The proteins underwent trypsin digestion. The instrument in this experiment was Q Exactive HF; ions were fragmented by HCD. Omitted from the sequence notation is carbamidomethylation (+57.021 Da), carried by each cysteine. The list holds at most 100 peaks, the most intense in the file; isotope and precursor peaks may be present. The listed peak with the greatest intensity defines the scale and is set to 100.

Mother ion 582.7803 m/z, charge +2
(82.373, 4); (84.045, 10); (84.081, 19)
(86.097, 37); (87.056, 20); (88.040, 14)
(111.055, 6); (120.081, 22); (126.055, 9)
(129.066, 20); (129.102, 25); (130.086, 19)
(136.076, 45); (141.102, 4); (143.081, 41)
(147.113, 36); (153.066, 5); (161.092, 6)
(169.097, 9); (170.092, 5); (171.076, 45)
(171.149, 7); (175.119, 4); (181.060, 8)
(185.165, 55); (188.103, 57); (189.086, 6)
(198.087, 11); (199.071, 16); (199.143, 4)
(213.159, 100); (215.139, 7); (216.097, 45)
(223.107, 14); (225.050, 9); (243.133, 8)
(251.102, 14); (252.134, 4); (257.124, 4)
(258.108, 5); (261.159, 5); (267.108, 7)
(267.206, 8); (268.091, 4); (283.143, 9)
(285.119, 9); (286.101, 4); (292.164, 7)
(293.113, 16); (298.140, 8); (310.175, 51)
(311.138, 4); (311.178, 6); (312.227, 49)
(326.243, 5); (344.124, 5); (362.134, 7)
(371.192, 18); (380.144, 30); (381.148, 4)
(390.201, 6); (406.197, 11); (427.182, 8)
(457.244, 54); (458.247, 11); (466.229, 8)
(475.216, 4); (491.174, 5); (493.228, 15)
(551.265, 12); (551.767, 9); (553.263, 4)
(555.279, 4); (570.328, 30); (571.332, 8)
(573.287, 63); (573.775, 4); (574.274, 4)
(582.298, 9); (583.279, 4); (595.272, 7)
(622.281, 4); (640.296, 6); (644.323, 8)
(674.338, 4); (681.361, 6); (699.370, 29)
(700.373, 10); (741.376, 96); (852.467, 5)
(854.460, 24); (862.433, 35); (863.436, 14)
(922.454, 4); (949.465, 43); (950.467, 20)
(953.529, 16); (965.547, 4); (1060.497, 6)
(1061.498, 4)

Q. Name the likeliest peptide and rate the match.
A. NTSYEIFYK
Estimated probability: 99%
Competing matches: none

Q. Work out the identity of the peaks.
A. E-H2O immonium (84.05), K-NH3 immonium (84.08), L/I immonium (86.10), a1 (87.06), F immonium (120.08), y1-H2O (129.10), y1-NH3 (130.09), Y immonium (136.08), y1 (147.11), a2 (188.10), b2-H2O (198.09), b2-NH3 (199.07), b2 (216.10), b3-H2O (285.12), b3-NH3 (286.10), y2-H2O (292.16), y2 (310.18), y2 iso1 (311.18), int(SYE-H2O) (362.13), int(SYE) (380.14), int(SYE) iso1 (381.15), int(EIF) (390.20), int(YEI) (406.20), y3 (457.24), y3 iso1 (458.25), y7-H2O²⁺ (466.23), int(SYEI) (493.23), int(YEIF) (553.26), y4 (570.33), y4 iso1 (571.33), parent-H2O²⁺ (573.78), parent-H2O²⁺ iso1 (574.27), y5-H2O (681.36), y5 (699.37), y5 iso1 (700.37), y6 (862.43), y6 iso1 (863.44), y7 (949.47), y7 iso1 (950.47)
Another precursor seems to contribute: VLVLPAPAEEK [z=2] - b2 (213.16), b3 (312.23), y5 (573.29), y6 (644.32), y7 (741.38), y8 (854.46), y9 (953.53)